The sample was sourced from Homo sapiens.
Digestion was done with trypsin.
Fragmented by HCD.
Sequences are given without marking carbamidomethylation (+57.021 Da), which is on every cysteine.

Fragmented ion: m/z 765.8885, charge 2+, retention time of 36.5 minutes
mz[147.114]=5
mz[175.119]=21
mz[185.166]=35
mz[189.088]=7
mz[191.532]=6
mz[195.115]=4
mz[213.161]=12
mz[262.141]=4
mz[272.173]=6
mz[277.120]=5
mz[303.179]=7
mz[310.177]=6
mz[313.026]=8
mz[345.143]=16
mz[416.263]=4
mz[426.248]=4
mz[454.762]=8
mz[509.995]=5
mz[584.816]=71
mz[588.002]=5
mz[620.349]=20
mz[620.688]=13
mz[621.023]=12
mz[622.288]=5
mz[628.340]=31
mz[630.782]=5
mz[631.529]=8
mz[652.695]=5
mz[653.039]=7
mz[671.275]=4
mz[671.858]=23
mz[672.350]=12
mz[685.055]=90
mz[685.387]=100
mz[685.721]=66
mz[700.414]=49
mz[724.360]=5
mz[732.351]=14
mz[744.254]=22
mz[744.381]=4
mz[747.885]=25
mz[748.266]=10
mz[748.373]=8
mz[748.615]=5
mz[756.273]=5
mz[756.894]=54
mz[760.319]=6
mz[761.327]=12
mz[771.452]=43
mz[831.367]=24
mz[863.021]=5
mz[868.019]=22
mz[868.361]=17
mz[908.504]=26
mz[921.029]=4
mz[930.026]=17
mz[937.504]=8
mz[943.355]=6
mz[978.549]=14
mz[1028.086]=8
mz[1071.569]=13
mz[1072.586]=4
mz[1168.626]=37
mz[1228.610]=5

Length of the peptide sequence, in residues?
Residues: 14.

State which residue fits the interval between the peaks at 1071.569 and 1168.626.
Observed 97.057, residue mass 97.053, matched to proline (P).

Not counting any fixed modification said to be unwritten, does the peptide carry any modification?
No reportable modification.

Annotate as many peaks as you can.
175.119 [y1] | 189.088 [b2] | 303.179 [y2] | 345.143 [b4-H2O] | 416.263 [y3] | 454.762 [y8++] | 584.816 [y10++] | 628.340 [y11++] | 671.858 [y12++] | 700.414 [y6] | 756.894 [parent-H2O++] | 760.319 [b7] | 771.452 [y7] | 831.367 [b8] | 908.504 [y8] | 1071.569 [y9] | 1168.626 [y10] | 1228.610 [b12]

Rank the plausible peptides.
  STSSPYHAGNLLQR, probability 0.99